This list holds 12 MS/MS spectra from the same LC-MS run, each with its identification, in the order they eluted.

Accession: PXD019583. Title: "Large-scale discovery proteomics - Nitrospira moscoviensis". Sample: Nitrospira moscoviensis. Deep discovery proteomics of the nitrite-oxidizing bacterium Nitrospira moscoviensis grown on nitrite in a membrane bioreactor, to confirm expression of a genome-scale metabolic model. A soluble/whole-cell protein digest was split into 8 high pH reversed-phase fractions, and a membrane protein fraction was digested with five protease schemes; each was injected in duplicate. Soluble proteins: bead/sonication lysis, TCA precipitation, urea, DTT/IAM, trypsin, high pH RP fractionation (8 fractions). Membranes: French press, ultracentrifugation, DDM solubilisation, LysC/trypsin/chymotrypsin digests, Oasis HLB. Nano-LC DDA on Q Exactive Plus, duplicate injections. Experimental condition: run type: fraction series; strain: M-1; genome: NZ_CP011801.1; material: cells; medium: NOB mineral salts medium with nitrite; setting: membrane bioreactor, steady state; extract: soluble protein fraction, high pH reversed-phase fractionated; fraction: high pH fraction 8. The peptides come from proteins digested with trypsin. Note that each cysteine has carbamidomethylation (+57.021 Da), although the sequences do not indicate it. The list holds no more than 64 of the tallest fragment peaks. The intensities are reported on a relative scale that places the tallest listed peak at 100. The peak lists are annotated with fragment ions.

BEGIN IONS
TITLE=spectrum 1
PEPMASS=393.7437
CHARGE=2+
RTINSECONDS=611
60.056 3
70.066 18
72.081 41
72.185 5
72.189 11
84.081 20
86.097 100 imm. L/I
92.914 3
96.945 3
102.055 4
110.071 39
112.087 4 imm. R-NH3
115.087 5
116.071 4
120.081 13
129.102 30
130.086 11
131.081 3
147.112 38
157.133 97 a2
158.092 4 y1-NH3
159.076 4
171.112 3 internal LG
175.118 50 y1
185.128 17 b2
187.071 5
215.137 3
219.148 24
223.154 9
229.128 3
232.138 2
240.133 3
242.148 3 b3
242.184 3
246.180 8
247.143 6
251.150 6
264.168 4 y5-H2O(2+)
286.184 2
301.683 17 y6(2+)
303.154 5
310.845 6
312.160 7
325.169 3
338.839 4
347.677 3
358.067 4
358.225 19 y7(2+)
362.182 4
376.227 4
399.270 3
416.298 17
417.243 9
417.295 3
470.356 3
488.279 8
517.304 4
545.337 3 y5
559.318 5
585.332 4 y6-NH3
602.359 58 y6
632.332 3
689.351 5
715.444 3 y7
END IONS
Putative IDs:
- ALGLLGSR (confidence 95%)
Calculated monoisotopic mass: 785.4759 Da
Error: -3.9 ppm
Intensity explained: 47%
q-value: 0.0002
From protein: UDP-N-acetylmuramoyl-L-alanyl-D-glutamate--2,6-diaminopimelate ligase (murE, A0A0K2G7X0)
Order not fixed by the main ion series: L4-S7

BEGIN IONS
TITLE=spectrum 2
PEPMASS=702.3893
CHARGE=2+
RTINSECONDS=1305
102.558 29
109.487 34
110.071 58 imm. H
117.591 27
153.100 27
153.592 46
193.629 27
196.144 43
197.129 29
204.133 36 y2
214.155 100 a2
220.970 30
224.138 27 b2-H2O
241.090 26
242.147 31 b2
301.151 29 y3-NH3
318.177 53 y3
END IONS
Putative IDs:
- QIVSHGHLTLNGK (confidence 90%)
Calculated monoisotopic mass: 1402.7681 Da
Error: -2.9 ppm
Intensity explained: 51%
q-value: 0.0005
From protein: Small ribosomal subunit protein uS4 (rpsD, A0A0K2G9P3)
Order not fixed by the main ion series: Q1-I2, V3-L10, G12-K13

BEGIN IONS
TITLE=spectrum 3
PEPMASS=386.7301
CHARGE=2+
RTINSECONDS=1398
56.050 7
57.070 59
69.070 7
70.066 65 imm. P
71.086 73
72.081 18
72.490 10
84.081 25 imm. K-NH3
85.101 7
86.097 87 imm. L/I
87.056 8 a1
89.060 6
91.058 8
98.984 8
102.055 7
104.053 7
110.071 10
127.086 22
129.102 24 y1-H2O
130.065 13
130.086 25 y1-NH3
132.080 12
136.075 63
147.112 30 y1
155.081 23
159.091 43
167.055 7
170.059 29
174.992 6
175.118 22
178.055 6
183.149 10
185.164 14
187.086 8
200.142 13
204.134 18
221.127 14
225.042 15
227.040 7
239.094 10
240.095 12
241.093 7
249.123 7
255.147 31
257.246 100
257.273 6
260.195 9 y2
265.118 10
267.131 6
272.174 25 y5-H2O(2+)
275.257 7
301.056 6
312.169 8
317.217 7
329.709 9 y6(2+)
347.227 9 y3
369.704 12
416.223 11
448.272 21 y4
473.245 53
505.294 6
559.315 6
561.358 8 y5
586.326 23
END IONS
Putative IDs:
- NPLTSIK (confidence 99%)
Calculated monoisotopic mass: 771.4491 Da
Error: -4.4 ppm
Intensity explained: 28%
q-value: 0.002
From protein: histidine kinase (NITMOv2_1387, A0A0K2GAB1)
Order not fixed by the main ion series: none

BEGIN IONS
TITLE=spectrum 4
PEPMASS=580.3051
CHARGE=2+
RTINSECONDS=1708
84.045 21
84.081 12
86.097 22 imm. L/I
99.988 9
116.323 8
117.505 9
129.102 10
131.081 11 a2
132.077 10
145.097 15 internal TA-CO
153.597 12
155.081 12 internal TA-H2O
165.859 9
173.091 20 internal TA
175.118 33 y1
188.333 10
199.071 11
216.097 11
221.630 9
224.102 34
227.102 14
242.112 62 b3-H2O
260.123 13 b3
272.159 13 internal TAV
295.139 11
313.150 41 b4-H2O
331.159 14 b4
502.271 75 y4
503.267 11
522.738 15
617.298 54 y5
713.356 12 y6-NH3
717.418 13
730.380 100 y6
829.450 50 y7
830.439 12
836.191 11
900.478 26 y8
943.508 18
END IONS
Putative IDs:
- ASTAVLDNVNR (confidence 98%)
Calculated monoisotopic mass: 1158.5993 Da
Error: -3.1 ppm
Intensity explained: 67%
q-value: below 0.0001
From protein: PilZ domain-containing protein (NITMOv2_4057, A0A0K2GHP2)
Order not fixed by the main ion series: A1-T3, N8-N10

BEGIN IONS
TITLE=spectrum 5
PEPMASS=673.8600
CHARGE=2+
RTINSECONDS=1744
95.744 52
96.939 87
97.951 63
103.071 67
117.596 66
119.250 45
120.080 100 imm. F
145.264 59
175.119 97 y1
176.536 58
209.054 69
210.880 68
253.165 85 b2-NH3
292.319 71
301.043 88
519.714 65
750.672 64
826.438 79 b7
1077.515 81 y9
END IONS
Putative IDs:
- IREQVEAFQAR (confidence 90%)
Calculated monoisotopic mass: 1345.7102 Da
Error: -3.6 ppm
Intensity explained: 32%
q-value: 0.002
From protein: Sirohydrochlorin cobaltochelatase (cbiX, A0A0K2GAX3)
Order not fixed by the main ion series: I1-R2, E3-A7, F8-A10

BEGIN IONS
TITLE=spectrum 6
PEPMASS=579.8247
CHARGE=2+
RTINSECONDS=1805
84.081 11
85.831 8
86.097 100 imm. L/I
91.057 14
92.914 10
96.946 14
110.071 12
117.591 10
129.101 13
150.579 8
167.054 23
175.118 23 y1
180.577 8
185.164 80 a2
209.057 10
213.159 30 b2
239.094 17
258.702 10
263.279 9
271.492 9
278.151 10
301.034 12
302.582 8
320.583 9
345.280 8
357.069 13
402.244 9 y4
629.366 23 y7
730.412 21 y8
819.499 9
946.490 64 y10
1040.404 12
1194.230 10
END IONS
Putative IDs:
- IVSETGVAAGVR (confidence 90%)
Calculated monoisotopic mass: 1157.6404 Da
Error: -4.8 ppm
Intensity explained: 56%
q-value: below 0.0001
From protein: Alanine--tRNA ligase (alaS, A0A0K2GD80)
Order not fixed by the main ion series: I1-V2, S3-E4, G6-A8, A9-V11

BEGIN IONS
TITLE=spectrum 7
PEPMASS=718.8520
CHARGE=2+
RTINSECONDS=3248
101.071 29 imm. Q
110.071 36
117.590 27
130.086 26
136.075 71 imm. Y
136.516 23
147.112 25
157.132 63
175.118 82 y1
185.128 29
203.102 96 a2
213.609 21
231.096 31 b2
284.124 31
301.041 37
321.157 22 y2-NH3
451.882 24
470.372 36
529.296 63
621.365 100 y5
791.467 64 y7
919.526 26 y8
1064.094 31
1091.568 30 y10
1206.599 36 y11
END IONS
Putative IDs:
- TEDGDQAVGLIYR (confidence 99%)
Calculated monoisotopic mass: 1435.6943 Da
Error: -3.4 ppm
Intensity explained: 55%
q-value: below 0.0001
From protein: Glutathionylspermidine synthase pre-ATP-grasp-like domain-containing protein (NITMOv2_4077, A0A0K2GHR0)
Order not fixed by the main ion series: T1-E2, G4-D5, A7-V8, G9-Y12

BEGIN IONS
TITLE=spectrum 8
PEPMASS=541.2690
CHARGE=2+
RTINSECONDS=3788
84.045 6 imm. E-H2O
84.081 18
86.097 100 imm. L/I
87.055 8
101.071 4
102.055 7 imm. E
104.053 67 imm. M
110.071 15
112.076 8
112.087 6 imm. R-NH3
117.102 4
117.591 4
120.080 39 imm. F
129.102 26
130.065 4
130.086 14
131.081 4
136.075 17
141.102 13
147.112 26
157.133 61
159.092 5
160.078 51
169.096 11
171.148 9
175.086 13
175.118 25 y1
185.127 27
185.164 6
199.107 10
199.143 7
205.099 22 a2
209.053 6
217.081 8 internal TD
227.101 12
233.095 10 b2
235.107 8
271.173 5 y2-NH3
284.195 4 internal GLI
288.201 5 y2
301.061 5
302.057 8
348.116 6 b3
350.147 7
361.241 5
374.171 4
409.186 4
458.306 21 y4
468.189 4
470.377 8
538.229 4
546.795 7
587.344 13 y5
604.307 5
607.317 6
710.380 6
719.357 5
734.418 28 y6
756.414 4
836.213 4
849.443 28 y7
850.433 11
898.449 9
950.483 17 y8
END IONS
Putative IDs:
- MTDFEGLIR (confidence 99%)
Calculated monoisotopic mass: 1080.5274 Da
Error: -3.6 ppm
Intensity explained: 45%
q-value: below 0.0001
From protein: Nucleotidyltransferase (NITMOv2_2522, A0A0K2GDB0)
Order not fixed by the main ion series: G6-L7

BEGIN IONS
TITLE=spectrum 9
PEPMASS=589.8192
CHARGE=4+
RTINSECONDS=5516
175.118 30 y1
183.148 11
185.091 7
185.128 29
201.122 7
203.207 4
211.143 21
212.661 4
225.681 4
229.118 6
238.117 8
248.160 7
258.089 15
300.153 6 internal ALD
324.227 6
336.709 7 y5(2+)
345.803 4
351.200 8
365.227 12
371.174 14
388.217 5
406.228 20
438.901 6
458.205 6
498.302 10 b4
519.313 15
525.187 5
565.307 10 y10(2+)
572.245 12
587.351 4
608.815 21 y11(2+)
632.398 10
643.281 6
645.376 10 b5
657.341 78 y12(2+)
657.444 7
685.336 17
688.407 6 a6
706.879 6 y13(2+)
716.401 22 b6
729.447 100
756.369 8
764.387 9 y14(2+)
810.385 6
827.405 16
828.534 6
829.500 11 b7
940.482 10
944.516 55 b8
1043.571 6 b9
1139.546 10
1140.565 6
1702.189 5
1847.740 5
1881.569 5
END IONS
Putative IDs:
- DRLIFALDVPSAAEADRLLDR (confidence 99%)
Calculated monoisotopic mass: 2355.2547 Da
Error: -3.0 ppm
Intensity explained: 38%
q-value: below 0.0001
From protein: Orotidine 5'-phosphate decarboxylase (pyrF, A0A0K2GJ42)
Order not fixed by the main ion series: D1-I4, A12-D16, R17-D20
Likely interfering peptide: ALAPCLSNIVPLISATK/3 at m/z 590.01, with b2 185.128, y2 248.160, y4 406.228, y5 519.313, y6 632.398, y7 729.447, b8 827.405, b9 940.482

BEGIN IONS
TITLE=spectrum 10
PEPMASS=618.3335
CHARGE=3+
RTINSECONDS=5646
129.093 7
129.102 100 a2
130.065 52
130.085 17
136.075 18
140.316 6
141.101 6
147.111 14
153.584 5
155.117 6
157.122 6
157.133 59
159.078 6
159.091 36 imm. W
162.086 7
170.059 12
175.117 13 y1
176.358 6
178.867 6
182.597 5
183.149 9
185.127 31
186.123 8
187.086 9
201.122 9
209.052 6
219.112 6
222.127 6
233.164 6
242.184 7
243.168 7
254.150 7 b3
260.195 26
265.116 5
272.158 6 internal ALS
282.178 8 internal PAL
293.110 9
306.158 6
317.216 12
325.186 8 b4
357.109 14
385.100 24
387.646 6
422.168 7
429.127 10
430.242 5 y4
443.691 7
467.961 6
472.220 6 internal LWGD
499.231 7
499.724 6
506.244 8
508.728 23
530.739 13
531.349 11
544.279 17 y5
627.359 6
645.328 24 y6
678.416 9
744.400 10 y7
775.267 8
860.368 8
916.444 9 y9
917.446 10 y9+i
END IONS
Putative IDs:
- VGPALSLLWGDVTNSPAR (confidence 90%)
Calculated monoisotopic mass: 1851.9843 Da
Error: -3.0 ppm
Intensity explained: 31%
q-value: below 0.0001
From protein: YkgJ family cysteine cluster protein (NITMOv2_4417, A0A0K2GJI4)
Order not fixed by the main ion series: V1-P3, L5-W9, G10-D11, S15-A17

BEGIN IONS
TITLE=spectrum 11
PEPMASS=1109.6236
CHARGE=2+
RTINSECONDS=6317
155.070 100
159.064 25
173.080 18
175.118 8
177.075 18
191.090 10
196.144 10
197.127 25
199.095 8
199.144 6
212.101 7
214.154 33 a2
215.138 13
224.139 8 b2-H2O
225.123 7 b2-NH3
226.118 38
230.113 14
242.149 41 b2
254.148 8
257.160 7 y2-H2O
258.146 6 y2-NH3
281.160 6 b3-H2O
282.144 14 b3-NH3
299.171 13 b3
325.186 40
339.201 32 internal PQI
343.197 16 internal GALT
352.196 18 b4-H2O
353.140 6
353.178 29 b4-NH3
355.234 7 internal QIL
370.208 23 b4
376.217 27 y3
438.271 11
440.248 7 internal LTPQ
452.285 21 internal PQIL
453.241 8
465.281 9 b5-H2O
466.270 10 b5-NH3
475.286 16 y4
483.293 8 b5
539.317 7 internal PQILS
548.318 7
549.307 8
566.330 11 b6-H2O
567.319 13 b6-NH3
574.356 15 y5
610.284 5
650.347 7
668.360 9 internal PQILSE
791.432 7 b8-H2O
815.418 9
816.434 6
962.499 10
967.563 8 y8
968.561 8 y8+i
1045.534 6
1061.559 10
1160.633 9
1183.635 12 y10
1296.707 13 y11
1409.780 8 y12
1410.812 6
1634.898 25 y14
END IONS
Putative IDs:
- QIGALTPQILSEFFVVVTQK (confidence 99%)
Calculated monoisotopic mass: 2217.2409 Da
Error: -3.7 ppm
Intensity explained: 52%
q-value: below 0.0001
From protein: PIN domain-containing protein (NITMOv2_3055, A0A0K2GF36)
Order not fixed by the main ion series: Q1-I2, P7-Q8, S11-E12, F13-V15, T18-K20

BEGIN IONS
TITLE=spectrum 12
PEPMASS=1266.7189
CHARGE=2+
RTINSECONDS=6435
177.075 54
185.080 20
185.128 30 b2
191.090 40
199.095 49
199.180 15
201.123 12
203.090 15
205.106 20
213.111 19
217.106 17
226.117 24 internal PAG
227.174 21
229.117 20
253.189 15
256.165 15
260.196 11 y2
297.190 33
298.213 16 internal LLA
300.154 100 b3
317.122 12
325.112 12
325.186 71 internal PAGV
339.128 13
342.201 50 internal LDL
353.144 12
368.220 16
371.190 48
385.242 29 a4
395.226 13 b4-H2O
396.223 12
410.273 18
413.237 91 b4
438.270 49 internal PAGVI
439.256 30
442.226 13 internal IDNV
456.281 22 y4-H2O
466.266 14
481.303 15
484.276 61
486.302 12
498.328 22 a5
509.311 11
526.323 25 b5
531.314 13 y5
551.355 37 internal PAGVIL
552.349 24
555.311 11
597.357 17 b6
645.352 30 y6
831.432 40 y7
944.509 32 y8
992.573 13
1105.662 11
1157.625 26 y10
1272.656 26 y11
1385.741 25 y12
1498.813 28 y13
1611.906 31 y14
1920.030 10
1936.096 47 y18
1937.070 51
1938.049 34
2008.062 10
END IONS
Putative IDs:
- ALDLLAPAGVILIDNVLWNGDVLK (confidence 99%)
Calculated monoisotopic mass: 2531.4363 Da
Error: -5.2 ppm
Intensity explained: 53%
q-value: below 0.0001
From protein: O-methyltransferase MdmC (mdmC, A0A0K2G8R7)
Order not fixed by the main ion series: A1-L2, P7-V10, N15-V16, G20-V22, L23-K24